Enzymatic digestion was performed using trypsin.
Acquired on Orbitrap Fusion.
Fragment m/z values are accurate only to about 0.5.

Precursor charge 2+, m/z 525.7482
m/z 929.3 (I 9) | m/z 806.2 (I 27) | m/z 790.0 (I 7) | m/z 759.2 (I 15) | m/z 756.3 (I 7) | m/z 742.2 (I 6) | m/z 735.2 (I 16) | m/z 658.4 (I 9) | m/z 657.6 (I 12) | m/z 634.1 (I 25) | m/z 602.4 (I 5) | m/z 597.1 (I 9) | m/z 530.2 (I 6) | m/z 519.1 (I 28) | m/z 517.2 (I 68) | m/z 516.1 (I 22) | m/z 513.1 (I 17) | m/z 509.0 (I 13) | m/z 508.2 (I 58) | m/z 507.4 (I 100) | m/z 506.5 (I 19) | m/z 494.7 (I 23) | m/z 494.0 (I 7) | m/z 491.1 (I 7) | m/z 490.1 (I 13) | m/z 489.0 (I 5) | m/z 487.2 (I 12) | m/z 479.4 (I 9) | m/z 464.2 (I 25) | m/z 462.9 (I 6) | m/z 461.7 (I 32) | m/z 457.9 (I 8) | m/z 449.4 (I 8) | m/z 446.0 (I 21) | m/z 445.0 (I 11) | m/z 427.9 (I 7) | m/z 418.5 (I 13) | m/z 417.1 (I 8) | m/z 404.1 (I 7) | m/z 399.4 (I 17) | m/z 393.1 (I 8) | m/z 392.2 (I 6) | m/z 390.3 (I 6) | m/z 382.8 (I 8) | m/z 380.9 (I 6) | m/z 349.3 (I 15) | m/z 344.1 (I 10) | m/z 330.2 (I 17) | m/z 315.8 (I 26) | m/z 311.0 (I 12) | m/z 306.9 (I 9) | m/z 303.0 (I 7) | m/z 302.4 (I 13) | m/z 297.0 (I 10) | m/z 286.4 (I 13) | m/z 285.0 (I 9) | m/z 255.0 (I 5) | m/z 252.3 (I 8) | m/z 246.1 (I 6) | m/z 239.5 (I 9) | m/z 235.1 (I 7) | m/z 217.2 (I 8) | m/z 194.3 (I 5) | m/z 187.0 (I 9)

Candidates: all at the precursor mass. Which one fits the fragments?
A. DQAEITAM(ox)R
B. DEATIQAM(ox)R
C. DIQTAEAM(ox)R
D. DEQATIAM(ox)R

Final answer: B, DEATIQAM(ox)R. In terms of matched b and y ions, the counts are 4 for A, 9 for B, 4 for C and 5 for D.

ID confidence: 95%
Annotated peaks:
m/z 315.8: b3
m/z 393.1: y3
m/z 417.1: b4
m/z 530.2: b5
m/z 634.1: y5
m/z 735.2: y6
m/z 806.2: y7